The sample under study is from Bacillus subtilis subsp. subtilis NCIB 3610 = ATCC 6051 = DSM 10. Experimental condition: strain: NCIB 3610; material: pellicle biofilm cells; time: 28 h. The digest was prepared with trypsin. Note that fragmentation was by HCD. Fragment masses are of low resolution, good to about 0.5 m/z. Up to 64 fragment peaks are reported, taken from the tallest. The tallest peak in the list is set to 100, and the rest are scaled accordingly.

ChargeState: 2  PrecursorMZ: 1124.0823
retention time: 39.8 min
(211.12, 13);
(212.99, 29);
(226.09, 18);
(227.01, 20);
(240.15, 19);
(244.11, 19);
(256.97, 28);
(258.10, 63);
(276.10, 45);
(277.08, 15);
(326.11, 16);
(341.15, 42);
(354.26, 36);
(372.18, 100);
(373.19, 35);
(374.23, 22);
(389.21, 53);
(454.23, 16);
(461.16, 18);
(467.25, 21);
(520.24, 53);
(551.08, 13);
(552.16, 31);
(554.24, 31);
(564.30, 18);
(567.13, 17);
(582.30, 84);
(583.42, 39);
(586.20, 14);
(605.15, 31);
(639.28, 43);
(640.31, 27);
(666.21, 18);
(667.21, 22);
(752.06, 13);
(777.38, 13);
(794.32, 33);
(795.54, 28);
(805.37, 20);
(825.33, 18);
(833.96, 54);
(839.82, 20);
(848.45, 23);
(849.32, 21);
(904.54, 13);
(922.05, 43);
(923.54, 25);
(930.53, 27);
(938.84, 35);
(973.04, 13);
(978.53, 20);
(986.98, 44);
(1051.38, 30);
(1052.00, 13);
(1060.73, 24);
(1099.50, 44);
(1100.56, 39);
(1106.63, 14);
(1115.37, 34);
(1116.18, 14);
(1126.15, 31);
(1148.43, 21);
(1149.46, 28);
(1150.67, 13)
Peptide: KKDPLPDQPEPSYLSYIEK, 0.99
Chemical formula: C103H159N23O33
Mass error: +1.3 ppm
Matched intensity: 35%
Bonds covered: 8 of 18
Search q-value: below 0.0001
Species: Bacillus subtilis
Measured neutral mass: 2246.150 Da
Order not shown by the fragments: K1-D3, P4-L5, P6-D7, Q8-E10, P11-L14, E18-K19
Fragment ions: y2 276.10, y3 389.21, y4 552.16, y5 639.28, y9 1099.50, b3 372.18, b5 582.30, b7 794.32, b10 1148.43, b15++ 848.45, b2-NH3 240.15, b5-H2O 564.30, b7-NH3 777.38, precursor-H2O++ 1115.37, b3 M+1 373.19, b5 M+1 583.42